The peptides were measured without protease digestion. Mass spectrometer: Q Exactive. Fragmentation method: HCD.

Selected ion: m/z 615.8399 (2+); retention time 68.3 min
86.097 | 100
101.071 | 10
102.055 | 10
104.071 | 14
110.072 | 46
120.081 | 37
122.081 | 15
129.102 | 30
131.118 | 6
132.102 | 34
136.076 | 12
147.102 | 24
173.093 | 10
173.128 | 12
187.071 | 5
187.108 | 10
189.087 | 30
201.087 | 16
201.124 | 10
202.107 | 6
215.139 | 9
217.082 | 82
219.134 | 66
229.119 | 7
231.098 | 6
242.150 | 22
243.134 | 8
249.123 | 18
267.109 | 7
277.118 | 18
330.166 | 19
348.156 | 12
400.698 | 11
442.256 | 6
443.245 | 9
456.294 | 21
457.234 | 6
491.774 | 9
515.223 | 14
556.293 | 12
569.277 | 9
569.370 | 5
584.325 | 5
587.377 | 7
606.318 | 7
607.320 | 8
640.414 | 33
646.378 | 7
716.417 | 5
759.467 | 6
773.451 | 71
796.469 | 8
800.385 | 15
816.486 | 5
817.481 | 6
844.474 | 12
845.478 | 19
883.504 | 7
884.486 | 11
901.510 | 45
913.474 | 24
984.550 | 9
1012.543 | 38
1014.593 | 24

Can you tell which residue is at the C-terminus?
The residue is leucine or isoleucine (L/I).

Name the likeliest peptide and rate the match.
1) SELQGERIVSL | 99%

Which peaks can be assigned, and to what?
{"86.097": "immonium L/I", "101.071": "immonium Q", "102.055": "immonium E", "132.102": "y1", "187.071": "internal-GE", "187.108": "internal-VS", "189.087": "a2", "201.124": "y2-18", "215.139": "internal-EL-28", "217.082": "b2", "219.134": "y2", "242.150": "internal-LQ", "243.134": "internal-EL", "330.166": "b3", "400.698": "b7(2+)", "442.256": "y8-18(2+)", "456.294": "internal-RIVS", "607.320": "parent-17(2+)", "773.451": "y7", "800.385": "b7", "883.504": "y8-18", "884.486": "y8-17", "901.510": "y8", "913.474": "b8", "984.550": "a9", "1012.543": "b9", "1014.593": "y9"}

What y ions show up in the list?
y1, y2, y7, y8 and y9.

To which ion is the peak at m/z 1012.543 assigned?
That's b9 at m/z 1012.543, in other words the first 9 residues (SELQGERIV), charge 1+.

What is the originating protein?
E3 ubiquitin-protein ligase UBR5 (UBR5, O95071), residues 466 to 476.

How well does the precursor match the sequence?
The calculated m/z equals 615.8381; accordingly, the error equals +3.0 ppm.